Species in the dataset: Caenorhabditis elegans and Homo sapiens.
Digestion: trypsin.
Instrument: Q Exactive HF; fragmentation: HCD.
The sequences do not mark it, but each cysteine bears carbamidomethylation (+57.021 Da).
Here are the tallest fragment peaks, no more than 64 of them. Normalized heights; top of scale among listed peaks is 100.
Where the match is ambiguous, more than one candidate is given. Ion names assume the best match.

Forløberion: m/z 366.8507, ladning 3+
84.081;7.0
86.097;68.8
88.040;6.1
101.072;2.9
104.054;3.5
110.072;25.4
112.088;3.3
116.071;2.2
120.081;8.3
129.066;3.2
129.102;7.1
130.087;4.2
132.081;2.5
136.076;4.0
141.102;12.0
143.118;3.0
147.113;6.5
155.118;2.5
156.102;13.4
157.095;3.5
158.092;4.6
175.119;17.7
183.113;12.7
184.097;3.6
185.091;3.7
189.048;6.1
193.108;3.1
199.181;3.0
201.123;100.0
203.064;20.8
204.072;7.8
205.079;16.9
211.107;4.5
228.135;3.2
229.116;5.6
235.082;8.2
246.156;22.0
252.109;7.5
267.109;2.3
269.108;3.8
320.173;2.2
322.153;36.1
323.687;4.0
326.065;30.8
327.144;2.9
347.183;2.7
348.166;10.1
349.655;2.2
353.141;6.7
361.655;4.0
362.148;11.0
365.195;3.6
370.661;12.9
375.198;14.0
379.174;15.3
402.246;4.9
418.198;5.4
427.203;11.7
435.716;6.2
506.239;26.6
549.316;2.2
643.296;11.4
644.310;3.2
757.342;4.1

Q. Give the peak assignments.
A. y1 +R (175.119), y2 +A (246.156), y3 +E (375.198), y4 +M (506.239), y5 +H (643.296), y5++ (322.153), y6 +N (757.342), y6++ (379.174), y7++ +L (435.716), b2 +DI (229.116), y1-NH3 (158.092), y6-NH3++ (370.661), b2-H2O (211.107), a1 (88.040), a2 (201.123), internal-LN (228.135), internal-NH (252.109), internal-HM (269.108), internal-LNH (365.195), Imm-L/I (86.097), Imm-M (104.054), Imm-H (110.072), Imm-R-NH3 (112.088)

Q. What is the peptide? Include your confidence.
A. DILNHMEAR - almost certain